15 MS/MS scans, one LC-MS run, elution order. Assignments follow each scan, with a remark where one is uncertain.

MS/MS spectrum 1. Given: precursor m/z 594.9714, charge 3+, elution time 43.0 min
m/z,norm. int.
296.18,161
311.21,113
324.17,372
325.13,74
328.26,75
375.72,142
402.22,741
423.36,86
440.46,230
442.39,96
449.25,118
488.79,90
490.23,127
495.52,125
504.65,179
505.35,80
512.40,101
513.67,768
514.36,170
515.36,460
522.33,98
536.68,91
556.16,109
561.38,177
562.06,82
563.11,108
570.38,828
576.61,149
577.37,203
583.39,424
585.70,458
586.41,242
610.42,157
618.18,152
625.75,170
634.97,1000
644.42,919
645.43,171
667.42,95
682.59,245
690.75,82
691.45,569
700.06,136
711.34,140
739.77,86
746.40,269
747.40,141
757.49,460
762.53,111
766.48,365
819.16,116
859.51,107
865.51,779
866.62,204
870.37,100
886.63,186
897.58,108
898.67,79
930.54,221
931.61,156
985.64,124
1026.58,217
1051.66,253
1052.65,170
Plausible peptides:
* [+57.0215]-GRNPQTGEEIEIPASK (40%)
* GRNPQTGE[+57.0215]EIEIPASK (5%)
* something unlisted (55%)
Localization is not certain.
Annotation (best match):
y4	402.22
b8++	449.25
b9++	513.67
y5	515.36
b10++	570.38
b5	610.42
b11++	634.97
y6	644.42
y6 isotope	645.43
b12++	691.45
y13++	700.06
b6	711.34
y7	757.49
b14-H2O++	766.48
b15++	819.16
y8	886.63
b9	1026.58

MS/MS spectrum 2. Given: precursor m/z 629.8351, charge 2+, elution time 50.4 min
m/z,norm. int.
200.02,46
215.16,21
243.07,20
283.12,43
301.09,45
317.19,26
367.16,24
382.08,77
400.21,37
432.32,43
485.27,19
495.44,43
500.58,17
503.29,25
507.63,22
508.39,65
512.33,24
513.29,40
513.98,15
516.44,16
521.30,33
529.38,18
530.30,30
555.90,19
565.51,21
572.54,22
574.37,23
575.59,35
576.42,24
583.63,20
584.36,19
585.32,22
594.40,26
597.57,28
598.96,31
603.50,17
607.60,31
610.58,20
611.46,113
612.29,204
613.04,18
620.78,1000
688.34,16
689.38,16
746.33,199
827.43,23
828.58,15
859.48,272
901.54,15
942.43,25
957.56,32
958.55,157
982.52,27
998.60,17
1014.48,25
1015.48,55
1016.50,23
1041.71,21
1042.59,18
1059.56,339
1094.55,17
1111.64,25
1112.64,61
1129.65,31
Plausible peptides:
* AQTVINEAN[+0.9840]GLK (98%)
Matched intensity: 64% | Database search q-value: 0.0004 | Order not fixed by the main ion series: N6-E7, G10-L11
Annotation:
b2	200.02
b3-H2O	283.12
b3	301.09
y3	317.19
b4	400.21
y4	432.32
y5	503.29
b5	513.29
y10++	530.30
y11++	594.40
p-H2O++	620.78
y7	746.33
b8	827.43
b8 isotope	828.58
y8	859.48
b9	942.43
y9	958.55
b10-NH3	982.52
y10	1059.56
b11-H2O	1094.55
b11	1112.64

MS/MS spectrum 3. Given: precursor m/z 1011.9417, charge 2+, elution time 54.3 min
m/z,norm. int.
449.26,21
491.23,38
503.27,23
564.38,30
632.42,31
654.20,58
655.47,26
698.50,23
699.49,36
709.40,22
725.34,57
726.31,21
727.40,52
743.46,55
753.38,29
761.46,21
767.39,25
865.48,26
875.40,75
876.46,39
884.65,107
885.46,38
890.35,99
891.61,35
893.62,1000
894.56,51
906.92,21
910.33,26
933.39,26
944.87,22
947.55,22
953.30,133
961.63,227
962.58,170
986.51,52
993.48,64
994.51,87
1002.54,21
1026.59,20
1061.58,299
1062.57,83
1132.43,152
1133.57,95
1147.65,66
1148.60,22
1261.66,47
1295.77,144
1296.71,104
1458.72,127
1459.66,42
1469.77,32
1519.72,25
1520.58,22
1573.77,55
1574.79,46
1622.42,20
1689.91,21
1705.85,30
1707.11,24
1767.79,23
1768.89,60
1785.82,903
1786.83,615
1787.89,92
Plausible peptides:
* VHPDDYYAGENEEGELGK with an M+1 precursor (99%)
Matched intensity: 86% | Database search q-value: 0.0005 | Order not fixed by the main ion series: V1-H2, P3-D4, G9-E10, G14-E15, L16-K18
Annotation:
b4	449.26
y5	503.27
b5	564.38
y6	632.42
a6	699.49
b6-H2O	709.40
b6	727.40
y7-H2O	743.46
y7	761.46
y8	875.40
y8 isotope	876.46
y16-H2O++	884.65
b7	890.35
y16++	893.62
a8	933.39
y17-H2O++	953.30
b8	961.63
b8 isotope	962.58
y9-H2O	986.51
p-H2O++	1002.54
y10	1061.58
y10 isotope	1062.57
y11	1132.43
y11 isotope	1133.57
b10	1147.65
b10 isotope	1148.60
b11	1261.66
y12	1295.77
y12 isotope	1296.71
y13	1458.72
y13 isotope	1459.66
b13	1519.72
b13 isotope	1520.58
y14	1573.77
y14 isotope	1574.79
b15	1705.85
y16-H2O	1767.79
y16-NH3	1768.89
y16	1785.82
y16 isotope	1786.83

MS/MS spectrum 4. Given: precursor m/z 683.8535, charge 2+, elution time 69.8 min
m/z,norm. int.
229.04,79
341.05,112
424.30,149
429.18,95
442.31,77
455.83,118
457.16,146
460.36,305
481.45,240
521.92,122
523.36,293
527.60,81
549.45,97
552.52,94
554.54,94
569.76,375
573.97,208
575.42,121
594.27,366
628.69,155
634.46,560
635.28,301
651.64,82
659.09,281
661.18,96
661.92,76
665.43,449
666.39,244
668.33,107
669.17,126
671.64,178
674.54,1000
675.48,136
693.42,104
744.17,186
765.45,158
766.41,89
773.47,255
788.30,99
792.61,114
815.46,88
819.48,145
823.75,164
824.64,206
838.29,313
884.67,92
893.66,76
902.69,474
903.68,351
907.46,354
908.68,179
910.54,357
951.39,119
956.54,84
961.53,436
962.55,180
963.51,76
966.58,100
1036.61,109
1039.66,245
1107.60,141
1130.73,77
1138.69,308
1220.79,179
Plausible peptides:
* PMVEHVVDEALK (99%)
Matched intensity: 39% | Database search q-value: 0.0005 | Order not fixed by the main ion series: P1-M2
Annotation:
b2	229.04
y4-H2O	442.31
y8++	455.83
b4	457.16
y4	460.36
y10++	569.76
y5	575.42
b5	594.27
y6	674.54
y6 isotope	675.48
b6	693.42
y7	773.47
b7	792.61
y8-NH3	893.66
b8	907.46
y8	910.54
b9	1036.61
y9	1039.66
b10	1107.60
y10	1138.69
b11	1220.79

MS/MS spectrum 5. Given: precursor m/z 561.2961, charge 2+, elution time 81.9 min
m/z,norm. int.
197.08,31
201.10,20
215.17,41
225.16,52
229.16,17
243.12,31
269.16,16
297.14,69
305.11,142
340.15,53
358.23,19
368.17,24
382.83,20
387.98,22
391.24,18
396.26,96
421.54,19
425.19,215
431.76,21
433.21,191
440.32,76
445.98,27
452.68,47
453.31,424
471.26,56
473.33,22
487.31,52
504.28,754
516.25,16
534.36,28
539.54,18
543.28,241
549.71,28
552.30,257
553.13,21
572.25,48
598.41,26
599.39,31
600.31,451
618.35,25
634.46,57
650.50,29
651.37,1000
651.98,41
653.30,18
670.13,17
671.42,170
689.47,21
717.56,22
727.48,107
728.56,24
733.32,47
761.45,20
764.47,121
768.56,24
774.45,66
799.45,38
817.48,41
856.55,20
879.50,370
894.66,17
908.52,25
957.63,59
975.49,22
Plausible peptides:
* EIDLFAQGTK (99%)
Matched intensity: 71% | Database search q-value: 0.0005 | Cleavage: one end was not made by the enzyme | Order not fixed by the main ion series: E1-I2, G8-K10
Annotation:
a2	215.17
b2-H2O	225.16
b2	243.12
y3	305.11
b3-H2O	340.15
y7++	382.83
y4	433.21
y8++	440.32
b4-H2O	453.31
b4	471.26
y5-NH3	487.31
y5	504.28
p-H2O++	552.30
b5-H2O	600.31
b5	618.35
y6	651.37
b6-H2O	671.42
b6	689.47
y7	764.47
b7-H2O	799.45
b7	817.48
y8	879.50

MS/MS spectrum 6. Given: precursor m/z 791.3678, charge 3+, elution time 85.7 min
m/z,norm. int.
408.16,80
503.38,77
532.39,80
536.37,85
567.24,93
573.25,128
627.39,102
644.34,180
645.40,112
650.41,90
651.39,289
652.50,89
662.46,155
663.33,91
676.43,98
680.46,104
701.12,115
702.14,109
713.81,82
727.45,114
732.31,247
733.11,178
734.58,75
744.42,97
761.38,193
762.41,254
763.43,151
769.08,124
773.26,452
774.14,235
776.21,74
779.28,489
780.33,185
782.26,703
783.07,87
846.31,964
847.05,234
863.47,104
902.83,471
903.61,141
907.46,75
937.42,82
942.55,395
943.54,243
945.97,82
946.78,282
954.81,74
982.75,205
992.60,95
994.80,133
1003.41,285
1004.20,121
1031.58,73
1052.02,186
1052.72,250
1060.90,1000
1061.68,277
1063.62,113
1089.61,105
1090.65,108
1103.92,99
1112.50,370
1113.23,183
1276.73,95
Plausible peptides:
* SYDNSIVKPNYFYQ[+0.9840]DKPYE with an M+1 precursor (60%)
* SYDNSIVKPN[+0.9840]YFYQDKPYE with an M+1 precursor (25%)
* something unlisted (15%)
Annotation (best match):
y3	408.16
y4	536.37
b5	567.24
y9++	627.39
y5	651.39
y5 isotope	652.50
b6	680.46
b7-H2O	761.38
b7	779.28
y13++	846.31
y14++	902.83
b8	907.46
y15++	946.78
b16++	982.75
y16++	1003.41
y17++	1060.90
y8	1090.65
b18++	1112.50

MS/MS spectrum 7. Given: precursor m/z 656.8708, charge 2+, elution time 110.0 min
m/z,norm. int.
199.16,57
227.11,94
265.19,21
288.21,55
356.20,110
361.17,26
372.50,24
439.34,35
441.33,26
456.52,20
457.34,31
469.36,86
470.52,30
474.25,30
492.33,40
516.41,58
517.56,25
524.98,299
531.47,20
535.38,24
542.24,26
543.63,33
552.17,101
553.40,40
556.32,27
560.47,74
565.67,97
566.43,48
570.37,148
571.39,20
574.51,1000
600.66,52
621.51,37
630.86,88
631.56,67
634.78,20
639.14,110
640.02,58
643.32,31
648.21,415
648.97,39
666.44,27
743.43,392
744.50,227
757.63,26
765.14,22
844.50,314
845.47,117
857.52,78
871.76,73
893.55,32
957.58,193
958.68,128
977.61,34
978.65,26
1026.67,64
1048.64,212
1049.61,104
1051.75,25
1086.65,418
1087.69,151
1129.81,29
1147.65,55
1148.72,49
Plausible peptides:
* IIEITPN[+0.9840]GIVDK (95%)
Matched intensity: 47% | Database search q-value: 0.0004 | Order not fixed by the main ion series: P6-N7, D11-K12
Annotation:
a2	199.16
b2	227.11
b3	356.20
y3	361.17
a4	441.33
y4-NH3	457.34
b4	469.36
b4 isotope	470.52
y4	474.25
y5	531.47
b5	570.37
b5 isotope	571.39
p-H2O++	648.21
y7	743.43
y7 isotope	744.50
y8	844.50
y8 isotope	845.47
y9	957.58
y9 isotope	958.68
b10	1051.75
y10	1086.65
y10 isotope	1087.69

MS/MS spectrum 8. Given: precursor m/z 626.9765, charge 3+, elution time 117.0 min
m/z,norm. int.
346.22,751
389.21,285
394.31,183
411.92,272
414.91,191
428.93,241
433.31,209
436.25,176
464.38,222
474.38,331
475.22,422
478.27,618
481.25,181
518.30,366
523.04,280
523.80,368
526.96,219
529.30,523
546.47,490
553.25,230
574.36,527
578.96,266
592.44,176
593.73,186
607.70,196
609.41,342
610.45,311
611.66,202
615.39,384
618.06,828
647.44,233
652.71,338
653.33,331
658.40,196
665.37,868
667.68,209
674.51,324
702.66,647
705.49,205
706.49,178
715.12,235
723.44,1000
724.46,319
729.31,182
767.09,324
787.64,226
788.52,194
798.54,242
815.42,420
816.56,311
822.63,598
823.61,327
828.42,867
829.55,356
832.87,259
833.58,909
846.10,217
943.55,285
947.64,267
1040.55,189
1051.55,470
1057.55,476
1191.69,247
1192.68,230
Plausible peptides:
* PVGADLGLVNDYFEGGQK (99%)
Matched intensity: 38% | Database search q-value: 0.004 | Order not fixed by the main ion series: P1-L6, G7-L8, G15-K18
Annotation:
y4	389.21
b9++	411.92
y7++	414.91
y5	518.30
y9++	529.30
b6	553.25
y10++	578.96
b7-H2O	592.44
b12++	607.70
y6-H2O	647.44
y6	665.37
b8-H2O	705.49
b8	723.44
b8 isotope	724.46
b9	822.63
b9 isotope	823.61
y7	828.42
y7 isotope	829.55
y8	943.55
b11	1051.55
y9	1057.55

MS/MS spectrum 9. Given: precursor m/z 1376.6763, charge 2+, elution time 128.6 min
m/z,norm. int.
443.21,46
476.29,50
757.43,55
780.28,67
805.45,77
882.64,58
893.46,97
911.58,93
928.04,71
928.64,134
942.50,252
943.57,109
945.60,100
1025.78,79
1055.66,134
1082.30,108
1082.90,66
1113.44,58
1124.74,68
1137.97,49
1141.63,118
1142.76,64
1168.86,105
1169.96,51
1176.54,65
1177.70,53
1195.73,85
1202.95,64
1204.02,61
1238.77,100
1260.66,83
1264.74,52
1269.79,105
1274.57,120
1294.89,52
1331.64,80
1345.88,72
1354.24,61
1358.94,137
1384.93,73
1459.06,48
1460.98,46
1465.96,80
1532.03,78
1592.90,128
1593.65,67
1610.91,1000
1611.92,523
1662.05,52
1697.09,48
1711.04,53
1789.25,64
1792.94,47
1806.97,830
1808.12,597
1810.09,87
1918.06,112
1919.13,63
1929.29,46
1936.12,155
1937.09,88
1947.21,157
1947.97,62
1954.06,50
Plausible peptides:
* TLMNELNEPVPESEIIHSLEEAEK with an M+1 precursor (99%)
Matched intensity: 69% | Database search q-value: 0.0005 | Order not fixed by the main ion series: T1-E5, L6-N7, P9-V10, S13-E14, S18-E20, E21-K24
Annotation:
b4-NH3	443.21
y4	476.29
y13++	757.43
y7	805.45
b8-NH3	928.64
y8	942.50
y8 isotope	943.57
b8	945.60
y9	1055.66
y19++	1082.30
b10-NH3	1124.74
b10	1141.63
b10 isotope	1142.76
y10	1168.86
y10 isotope	1169.96
b11	1238.77
y12	1384.93
y14-H2O	1592.90
y14	1610.91
y14 isotope	1611.92
b15	1697.09
b16-NH3	1792.94
y16	1806.97
y16 isotope	1808.12
b16	1810.09
y17-H2O	1918.06
y17	1936.12
y17 isotope	1937.09
b17	1947.21

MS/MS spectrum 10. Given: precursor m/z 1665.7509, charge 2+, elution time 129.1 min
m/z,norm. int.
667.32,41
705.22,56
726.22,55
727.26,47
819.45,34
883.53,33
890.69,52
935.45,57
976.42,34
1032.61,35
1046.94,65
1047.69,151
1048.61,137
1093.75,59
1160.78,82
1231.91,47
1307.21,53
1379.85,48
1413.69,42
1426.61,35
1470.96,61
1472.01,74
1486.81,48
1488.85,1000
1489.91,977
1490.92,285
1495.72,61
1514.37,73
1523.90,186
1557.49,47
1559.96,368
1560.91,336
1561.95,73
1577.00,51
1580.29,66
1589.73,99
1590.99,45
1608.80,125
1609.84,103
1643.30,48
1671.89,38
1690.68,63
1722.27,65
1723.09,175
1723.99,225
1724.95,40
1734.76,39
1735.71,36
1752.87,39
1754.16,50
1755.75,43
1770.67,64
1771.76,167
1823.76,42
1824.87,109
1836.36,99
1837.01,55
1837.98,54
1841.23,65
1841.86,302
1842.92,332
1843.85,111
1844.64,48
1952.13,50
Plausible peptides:
* AVDPDDIYSQDC[+57.0215]DIYAPC[+57.0215]ALGATINDDTIK with an M+1 precursor (90%)
Matched intensity: 57% | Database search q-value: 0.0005 | Order not fixed by the main ion series: A1-V2, D3-I14, P17-C18, G21-K30
Annotation:
y10	1047.69
y11	1160.78
y12	1231.91
y14-H2O	1470.96
y14	1488.85
y14 isotope	1489.91
y15	1559.96
y15 isotope	1560.91
y28++	1580.29
b14-H2O	1589.73
y16	1723.09
y16 isotope	1723.99
b15-H2O	1752.87
b16-NH3	1824.87
b16	1841.86
b16 isotope	1842.92

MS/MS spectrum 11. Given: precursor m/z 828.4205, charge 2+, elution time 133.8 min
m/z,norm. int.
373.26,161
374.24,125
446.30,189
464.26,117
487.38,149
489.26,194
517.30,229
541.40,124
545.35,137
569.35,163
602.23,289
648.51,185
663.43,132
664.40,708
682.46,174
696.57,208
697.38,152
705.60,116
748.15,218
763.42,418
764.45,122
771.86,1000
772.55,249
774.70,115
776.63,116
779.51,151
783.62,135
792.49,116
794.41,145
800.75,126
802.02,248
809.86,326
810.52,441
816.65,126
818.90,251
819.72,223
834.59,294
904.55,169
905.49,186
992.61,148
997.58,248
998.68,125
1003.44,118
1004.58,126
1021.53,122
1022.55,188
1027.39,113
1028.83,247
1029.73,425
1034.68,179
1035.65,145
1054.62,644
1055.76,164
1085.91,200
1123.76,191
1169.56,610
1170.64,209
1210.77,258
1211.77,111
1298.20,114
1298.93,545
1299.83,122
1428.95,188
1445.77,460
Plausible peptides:
* LPFEN[+0.9840]GYAVFAGLEK (99%)
Matched intensity: 48% | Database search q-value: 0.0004 | Order not fixed by the main ion series: G12-K15
Annotation:
y4	446.30
b4	487.38
y5	517.30
b5	602.23
y6	664.40
y7	763.42
y7 isotope	764.45
y14++	771.86
y8	834.59
b9	992.61
y9	997.58
y9 isotope	998.68
y10	1054.62
y10 isotope	1055.76
y11	1169.56
y11 isotope	1170.64
b11	1210.77
b11 isotope	1211.77
y12	1298.93
y12 isotope	1299.83
y13	1445.77

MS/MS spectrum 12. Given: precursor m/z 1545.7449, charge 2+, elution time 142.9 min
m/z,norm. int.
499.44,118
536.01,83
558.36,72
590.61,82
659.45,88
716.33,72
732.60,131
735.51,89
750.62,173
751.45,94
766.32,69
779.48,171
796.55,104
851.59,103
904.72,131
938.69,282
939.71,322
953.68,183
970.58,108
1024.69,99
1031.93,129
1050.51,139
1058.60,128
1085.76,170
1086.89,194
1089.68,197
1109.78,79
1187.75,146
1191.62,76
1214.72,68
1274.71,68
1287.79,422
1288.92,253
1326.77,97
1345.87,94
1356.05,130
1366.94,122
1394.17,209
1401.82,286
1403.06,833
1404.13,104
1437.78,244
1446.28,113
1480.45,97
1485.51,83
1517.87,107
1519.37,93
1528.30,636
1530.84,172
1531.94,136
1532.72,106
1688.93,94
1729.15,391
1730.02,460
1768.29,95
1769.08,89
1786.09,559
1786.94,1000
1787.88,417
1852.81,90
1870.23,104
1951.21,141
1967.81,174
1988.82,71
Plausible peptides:
* QASPSLSLWN[+0.9840]GYGPTENTTFSTSFLIDR (75%)
* QASPSLSLWNGYGPTENTTFSTSFLIDR with an M+1 precursor (10%)
* something unlisted (15%)
A deamidated peptide is hard to tell from a heavier isotope of the unmodified one.
Annotation (best match):
y4-NH3	499.44
y6-H2O	732.60
y6	750.62
y6 isotope	751.45
y7	851.59
y8	938.69
b9-NH3	953.68
b9	970.58
y9 or b10	1085.76
y11	1287.79
y11 isotope	1288.92
b13-NH3	1345.87
y12	1401.82
y25++	1403.06
y26++	1446.28
y13	1530.84
y13 isotope	1531.94
y15	1729.15
y15 isotope	1730.02
y16	1786.09
b17-NH3	1786.94
b17-NH3 isotope	1787.88

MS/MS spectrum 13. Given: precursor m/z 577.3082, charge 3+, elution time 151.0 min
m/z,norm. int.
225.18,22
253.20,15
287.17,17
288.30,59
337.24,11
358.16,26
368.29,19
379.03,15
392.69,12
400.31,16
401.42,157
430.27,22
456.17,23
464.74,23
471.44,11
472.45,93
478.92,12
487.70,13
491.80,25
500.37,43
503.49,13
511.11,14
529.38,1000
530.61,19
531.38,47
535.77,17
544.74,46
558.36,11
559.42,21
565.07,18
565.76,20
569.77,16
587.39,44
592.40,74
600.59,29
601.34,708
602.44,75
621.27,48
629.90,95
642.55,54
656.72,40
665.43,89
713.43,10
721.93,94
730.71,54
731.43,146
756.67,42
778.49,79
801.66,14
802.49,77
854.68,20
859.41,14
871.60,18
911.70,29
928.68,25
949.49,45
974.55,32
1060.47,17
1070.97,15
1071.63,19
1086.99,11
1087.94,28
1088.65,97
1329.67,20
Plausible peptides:
* [+26.0157]-LLDYAEAGDNIGALLR (85%)
* something unlisted (15%)
Matched intensity: 77% | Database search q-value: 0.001 | Order not fixed by the main ion series: L1-Y4
Annotation:
y2	288.30
y3	401.42
b8++	430.27
y9++	464.74
y4	472.45
y10++	500.37
y5	529.38
b4	531.38
y12++	600.59
b11++	601.34
b5	602.44
b12++	629.90
y6	642.55
b13++	665.43
b14++	721.93
b6	731.43
y7	756.67
b15++	778.49
b7	802.49
y8	871.60
y9	928.68
b9	974.55
b10	1088.65

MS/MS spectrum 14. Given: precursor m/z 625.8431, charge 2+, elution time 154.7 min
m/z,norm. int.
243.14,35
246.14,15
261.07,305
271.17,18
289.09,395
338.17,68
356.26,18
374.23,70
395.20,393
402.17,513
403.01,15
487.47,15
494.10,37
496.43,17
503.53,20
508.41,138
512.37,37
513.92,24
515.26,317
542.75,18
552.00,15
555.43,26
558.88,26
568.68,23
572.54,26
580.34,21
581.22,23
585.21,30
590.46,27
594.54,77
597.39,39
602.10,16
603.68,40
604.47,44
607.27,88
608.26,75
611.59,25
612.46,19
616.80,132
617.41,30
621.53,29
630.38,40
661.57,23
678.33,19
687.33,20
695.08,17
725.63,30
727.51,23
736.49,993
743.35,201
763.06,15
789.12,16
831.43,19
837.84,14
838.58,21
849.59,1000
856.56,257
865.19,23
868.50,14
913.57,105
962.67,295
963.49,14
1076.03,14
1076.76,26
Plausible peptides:
* [+26.0157]-DFLIDLIGYR (90%)
Matched intensity: 84% | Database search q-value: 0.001 | Order not fixed by the main ion series: none
Annotation:
a2	261.07
b2	289.09
y2	338.17
a3	374.23
y3	395.20
b3	402.17
b3 isotope	403.01
y4	508.41
b4	515.26
y9++	555.43
y5-NH3	604.47
p-H2O++	616.80
y5	621.53
b5	630.38
b6-H2O	725.63
y6	736.49
b6	743.35
b7-H2O	838.58
y7	849.59
b7	856.56
b8	913.57
y8	962.67
y8 isotope	963.49
b9	1076.76

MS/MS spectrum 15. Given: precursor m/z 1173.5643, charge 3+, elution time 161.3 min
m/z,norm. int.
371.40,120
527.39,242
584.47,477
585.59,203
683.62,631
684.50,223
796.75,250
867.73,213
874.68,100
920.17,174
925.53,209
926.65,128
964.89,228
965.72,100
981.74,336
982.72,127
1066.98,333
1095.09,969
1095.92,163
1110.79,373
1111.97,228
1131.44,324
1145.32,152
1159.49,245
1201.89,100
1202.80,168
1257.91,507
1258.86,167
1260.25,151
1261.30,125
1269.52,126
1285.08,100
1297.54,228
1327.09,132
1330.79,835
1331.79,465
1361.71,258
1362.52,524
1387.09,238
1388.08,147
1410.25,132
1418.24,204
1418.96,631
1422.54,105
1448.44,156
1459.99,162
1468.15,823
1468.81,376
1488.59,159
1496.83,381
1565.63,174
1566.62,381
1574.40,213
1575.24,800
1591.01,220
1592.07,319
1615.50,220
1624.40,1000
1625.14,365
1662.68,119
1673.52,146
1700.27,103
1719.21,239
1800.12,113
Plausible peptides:
* GQFGHVWIEFEPN[+0.9840]EEGAGFEFENAIVGGVVPR (85%)
* something unlisted (15%)
Matched intensity: 62% | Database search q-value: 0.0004 | Order not fixed by the main ion series: G1-G4, H5-I8, E9-E11, P12-A17, G18-F19, G27-V29, P31-R32
Annotation:
y3	371.40
b5 or y5	527.39
y6	584.47
y6 isotope	585.59
y7	683.62
y7 isotope	684.50
y8	796.75
y9	867.73
b8	925.53
b8 isotope	926.65
y10	981.74
y10 isotope	982.72
b19++	1066.98
y21++	1095.09
y11	1110.79
y11 isotope	1111.97
b20++	1131.44
y12	1257.91
y12 isotope	1258.86
b22++	1269.52
b11	1330.79
b11 isotope	1331.79
b24++	1362.52
b25++	1418.96
b26++	1468.15
b27++ or y27++	1496.83
y28++	1565.63
y15	1591.01
b30-H2O++	1615.50
b30++	1624.40

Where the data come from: Biological source: Bacillus subtilis subsp. subtilis str. 168. The sample: strain: 168 trp+; material: cells; extract: trypsin digest; method: LTQ Orbitrap Elite, CID. Protease used: trypsin. Fragmented using CID. The fragment scans are low resolution (about ±0.5 m/z).